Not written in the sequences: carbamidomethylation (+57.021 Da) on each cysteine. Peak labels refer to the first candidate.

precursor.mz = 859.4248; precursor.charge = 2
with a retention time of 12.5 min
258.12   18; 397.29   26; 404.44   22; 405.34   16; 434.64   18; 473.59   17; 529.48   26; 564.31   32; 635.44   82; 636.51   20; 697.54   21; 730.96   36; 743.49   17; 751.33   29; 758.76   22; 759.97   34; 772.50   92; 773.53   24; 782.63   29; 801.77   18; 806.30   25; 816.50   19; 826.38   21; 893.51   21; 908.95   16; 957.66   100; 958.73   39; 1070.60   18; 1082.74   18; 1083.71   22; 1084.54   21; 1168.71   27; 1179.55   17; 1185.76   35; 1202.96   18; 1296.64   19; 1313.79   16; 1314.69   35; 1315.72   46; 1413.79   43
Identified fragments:
y4 404.44
y5 564.31
y6 635.44
y7 772.50
y9 957.66
y10 1070.60
y11 1185.76
y12 1313.79
y13(2+) 730.96
b3 258.12
b10 1083.71
b12 1314.69
b13 1413.79
y11-NH3 1168.71
b7-H2O 743.49
b12-H2O or y12-NH3 1296.64
y6 M+1 636.51
y7 M+1 773.53
y9 M+1 958.73
Best hit: TVGFQDINAHACVTGK
ID confidence: 99%
Theoretical neutral mass: 1716.8254 Da | Mass error: +5.6 ppm | Explained intensity: 59% | Protein match: glutamate dehydrogenase [NAD(P)(+)] (692939, Q2F5R4) | Stretches of unproven order: T1-G3, N8-A9, T14-K16

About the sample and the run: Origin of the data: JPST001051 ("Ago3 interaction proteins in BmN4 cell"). Sample from Bombyx mori. Sample conditions: strain: BmN4; material: cell lysate; extract: anti-Ago3 immunoprecipitate. Enzyme: trypsin. Acquisition: CID on LTQ Orbitrap Velos. Fragment tolerance: 0.5 m/z.